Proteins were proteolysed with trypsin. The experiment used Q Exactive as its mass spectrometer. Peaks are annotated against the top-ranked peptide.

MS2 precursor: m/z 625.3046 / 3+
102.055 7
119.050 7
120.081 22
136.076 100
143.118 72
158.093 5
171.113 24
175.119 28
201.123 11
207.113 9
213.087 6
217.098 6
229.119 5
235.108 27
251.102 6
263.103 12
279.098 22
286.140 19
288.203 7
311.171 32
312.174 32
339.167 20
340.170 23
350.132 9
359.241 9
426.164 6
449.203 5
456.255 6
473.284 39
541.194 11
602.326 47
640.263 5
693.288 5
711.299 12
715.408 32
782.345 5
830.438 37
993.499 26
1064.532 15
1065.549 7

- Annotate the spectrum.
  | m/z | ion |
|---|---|
| 175.119 | y1 +R |
| 288.203 | y2 +L |
| 359.241 | y3 +A |
| 473.284 | y4 +N |
| 602.326 | y5 +E |
| 715.408 | y6 +L |
| 830.438 | y7 +D |
| 993.499 | y8 +Y |
| 1064.532 | y9 +A |
| 171.113 | b2 +AV |
| 286.140 | b3 +N(+0.98) |
| 711.299 | b6 +FYD |
| 158.093 | y1-NH3 |
| 456.255 | y4-NH3 |
| 693.288 | b6-H2O |
| 143.118 | a2 |
| 201.123 | DL-CO internal |
| 207.113 | AY-CO internal |
| 229.119 | DL internal |
| 235.108 | AY internal |
| 251.102 | YD-CO internal |
| 263.103 | N(+0.98)F internal |
| 279.098 | YD internal |
| 426.164 | N(+0.98)FY internal |
| 449.203 | YDVA internal |
| 541.194 | N(+0.98)FYD internal |
| 102.055 | Imm-E |
| 120.081 | Imm-F |
| 136.076 | Imm-Y |

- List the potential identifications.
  {"AVN(+0.98)FYDVAYDLENALR": "98%"}

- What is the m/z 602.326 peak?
  Identity of m/z 602.326: y5 - the last 5 residues (ENALR), charge 1+.

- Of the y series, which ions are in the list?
  y1, y2, y3, y4, y5, y6, y7, y8 and y9.

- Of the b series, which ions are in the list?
  b2, b3 and b6.

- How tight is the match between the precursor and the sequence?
  theoretical_mz=625.3037; error=+1.4 ppm.